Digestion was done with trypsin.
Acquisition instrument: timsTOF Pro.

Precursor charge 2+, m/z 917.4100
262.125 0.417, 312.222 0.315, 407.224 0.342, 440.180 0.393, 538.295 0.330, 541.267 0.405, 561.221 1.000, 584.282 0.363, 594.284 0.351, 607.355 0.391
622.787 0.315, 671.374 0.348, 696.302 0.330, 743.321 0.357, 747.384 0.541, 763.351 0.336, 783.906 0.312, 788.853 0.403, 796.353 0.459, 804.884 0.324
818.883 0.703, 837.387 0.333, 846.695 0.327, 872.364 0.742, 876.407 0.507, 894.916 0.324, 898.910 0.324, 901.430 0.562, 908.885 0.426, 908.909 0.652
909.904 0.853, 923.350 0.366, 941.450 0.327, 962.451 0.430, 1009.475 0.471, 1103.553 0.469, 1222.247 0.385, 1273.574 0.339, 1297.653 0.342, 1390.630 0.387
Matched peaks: 962.451 y8 | 561.221 b5 | 872.364 b8 | 440.180 y4-H2O | 908.909 precursor-NH3²⁺
Rank 1: YPGQDPVDLDIYQSSH
Match confidence: long shot